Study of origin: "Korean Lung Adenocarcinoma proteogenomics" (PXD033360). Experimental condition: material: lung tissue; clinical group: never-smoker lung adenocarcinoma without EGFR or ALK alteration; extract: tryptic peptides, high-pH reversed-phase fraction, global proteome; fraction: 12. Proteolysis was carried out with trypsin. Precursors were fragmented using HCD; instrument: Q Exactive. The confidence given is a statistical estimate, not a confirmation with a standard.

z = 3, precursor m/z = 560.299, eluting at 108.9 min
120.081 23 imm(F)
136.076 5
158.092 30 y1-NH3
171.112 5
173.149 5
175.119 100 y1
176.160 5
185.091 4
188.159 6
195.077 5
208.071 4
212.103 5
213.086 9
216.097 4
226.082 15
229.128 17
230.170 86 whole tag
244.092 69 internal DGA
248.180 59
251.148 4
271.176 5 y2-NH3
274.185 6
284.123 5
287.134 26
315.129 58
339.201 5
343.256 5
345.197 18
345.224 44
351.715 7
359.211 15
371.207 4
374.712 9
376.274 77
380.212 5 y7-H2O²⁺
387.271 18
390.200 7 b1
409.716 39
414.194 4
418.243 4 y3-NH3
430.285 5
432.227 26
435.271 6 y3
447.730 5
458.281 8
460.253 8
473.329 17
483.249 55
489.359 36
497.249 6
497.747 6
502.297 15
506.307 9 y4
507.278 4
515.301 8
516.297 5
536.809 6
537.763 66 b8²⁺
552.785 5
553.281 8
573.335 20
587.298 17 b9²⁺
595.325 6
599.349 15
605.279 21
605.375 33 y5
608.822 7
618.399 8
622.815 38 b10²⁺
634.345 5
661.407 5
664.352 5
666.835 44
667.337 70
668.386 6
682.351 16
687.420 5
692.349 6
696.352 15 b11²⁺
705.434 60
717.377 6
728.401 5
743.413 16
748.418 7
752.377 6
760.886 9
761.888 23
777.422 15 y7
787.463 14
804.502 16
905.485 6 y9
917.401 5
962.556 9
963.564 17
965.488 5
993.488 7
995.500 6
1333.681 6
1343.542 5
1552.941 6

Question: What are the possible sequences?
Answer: [TMT6plex]-C[Carbamidomethyl]LRDGAGDVAFIR (98%)

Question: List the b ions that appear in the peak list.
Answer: b1, b8, b9, b10 and b11.

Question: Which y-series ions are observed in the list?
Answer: y1, y3, y4, y5, y7 and y9.

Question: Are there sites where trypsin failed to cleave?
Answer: The sequence shows 1: after R3.

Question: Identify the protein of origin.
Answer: Lactotransferrin (LTF, P02788), residues 217 to 229.